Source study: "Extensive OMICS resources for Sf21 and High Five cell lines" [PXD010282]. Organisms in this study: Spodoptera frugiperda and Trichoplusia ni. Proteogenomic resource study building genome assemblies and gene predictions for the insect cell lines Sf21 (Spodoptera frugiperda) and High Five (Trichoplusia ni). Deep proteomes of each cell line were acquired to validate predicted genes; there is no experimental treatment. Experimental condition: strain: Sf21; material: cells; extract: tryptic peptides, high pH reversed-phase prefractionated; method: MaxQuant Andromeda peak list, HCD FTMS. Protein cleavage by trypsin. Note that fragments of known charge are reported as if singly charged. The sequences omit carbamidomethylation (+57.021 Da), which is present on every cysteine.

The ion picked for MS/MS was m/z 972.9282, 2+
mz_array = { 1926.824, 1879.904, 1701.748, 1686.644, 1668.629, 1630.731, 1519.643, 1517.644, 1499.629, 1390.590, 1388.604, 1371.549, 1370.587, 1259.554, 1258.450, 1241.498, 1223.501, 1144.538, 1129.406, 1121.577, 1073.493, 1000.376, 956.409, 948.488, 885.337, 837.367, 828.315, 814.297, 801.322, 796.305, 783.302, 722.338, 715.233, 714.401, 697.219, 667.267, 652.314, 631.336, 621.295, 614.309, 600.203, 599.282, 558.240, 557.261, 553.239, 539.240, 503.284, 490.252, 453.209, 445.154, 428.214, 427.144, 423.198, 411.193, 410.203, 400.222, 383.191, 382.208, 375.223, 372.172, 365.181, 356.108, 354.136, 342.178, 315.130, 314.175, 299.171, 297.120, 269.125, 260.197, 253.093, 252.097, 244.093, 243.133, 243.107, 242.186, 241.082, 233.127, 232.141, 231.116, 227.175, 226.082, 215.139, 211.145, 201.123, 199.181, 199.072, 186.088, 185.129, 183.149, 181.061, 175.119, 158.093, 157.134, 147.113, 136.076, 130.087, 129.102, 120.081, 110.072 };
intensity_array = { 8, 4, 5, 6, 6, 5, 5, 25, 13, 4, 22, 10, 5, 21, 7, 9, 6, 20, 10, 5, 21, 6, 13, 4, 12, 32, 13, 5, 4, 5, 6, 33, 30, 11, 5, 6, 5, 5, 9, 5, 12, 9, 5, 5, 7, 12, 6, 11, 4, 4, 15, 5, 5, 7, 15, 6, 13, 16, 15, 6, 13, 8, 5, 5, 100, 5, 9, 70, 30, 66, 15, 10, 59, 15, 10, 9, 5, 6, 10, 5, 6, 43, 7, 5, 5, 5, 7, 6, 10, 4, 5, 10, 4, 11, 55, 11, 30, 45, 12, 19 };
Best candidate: ENALEEDAVHDTMDDLK
Conf.: high, 99%
Modified residues: none; Calculated monoisotopic mass: 1943.8419 Da; Intensity explained: 67%; Cleavages seen: 14 of 16
Ions assigned: y1 (147.113), y2 (260.197), y3 (375.223), y4 (490.252), y5 (621.295), y6 (722.338), y7 (837.367), y9 (1073.493), y10 (1144.538), y11 (1259.554), y12 (1388.604), y13 (1517.644), y14 (1630.731), y15 (1701.748), b2 (244.093), b3 (315.130), b4 (428.214), b5 (557.261), b7 (801.322), y1-H2O (129.102), y1-NH3 (130.087), y2-H2O (242.186), y8-H2O (956.409), y12-H2O (1370.587), y13-H2O (1499.629), b2-H2O (226.082), b3-H2O (297.120), b4-H2O (410.203), b4-NH3 (411.193), b5-H2O (539.240), b15-NH3 (1668.629), a4 (400.222), int AL-CO (157.134), int NA-CO (158.093), int AL (185.129), int NA (186.088), int LE-CO (215.139), int LE (243.133), int HD (253.093), int NAL (299.171), int DAVH (423.198), int EEDA (445.154), int VHDT (453.209), H immonium (110.072)